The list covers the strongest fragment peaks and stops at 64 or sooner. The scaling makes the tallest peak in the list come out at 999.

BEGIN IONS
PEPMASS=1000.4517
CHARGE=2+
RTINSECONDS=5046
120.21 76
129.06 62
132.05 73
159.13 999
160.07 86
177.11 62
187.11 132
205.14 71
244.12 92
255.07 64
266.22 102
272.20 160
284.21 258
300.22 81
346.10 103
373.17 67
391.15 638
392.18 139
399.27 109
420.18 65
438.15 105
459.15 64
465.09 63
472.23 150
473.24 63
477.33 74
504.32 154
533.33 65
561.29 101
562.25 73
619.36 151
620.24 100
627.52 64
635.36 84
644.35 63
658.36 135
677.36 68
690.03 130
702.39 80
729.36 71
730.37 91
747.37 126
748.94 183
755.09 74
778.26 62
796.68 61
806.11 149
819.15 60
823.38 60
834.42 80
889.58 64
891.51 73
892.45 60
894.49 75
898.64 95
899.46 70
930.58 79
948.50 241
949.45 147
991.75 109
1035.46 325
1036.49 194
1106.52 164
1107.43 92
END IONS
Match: GFWLGDAFASGGSQGYDHK
Confidence: confident
Other contenders: -
Order not shown by the fragments: G1-F2, D6-F8, S13-Q14, H18-K19
What each peak is: immonium W at 159.13, b3 at 391.15, y10 at 1035.46, y2 at 284.21, y9 at 948.50, y10 isotope at 1036.49, y15^2+ at 748.94, y11 at 1106.52, b4 at 504.32, y5 at 619.36, y9 isotope at 949.45, b3 isotope at 392.18, b6-H2O at 658.36, b2-H2O at 187.11, y6 or b7 at 747.37, y3 at 399.27, precursor-H2O^2+ at 991.75, y2-H2O at 266.22, b5 at 561.29, y17^2+ at 898.64, y11 isotope at 1107.43, y6-NH3 or b7-NH3 at 730.37, y7 at 834.42, y9-H2O at 930.58, immonium F at 120.21, b8 at 894.49, y4 at 562.25, y8 at 891.51, b2 at 205.14, b3-H2O at 373.17, a5 at 533.33, y1-H2O at 129.06, a2 at 177.11

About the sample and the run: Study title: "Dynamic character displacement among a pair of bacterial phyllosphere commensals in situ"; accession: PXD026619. Species listed for the study: Rhizobium sp. Leaf68 and Sphingomonas sp. Leaf257. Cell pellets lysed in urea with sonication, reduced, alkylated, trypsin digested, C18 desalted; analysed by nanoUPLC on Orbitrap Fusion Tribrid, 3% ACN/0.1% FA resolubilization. Enzyme used for proteolysis: trypsin. Instrument: Orbitrap Fusion; fragmentation: HCD. Fragment tolerance: 0.5 m/z.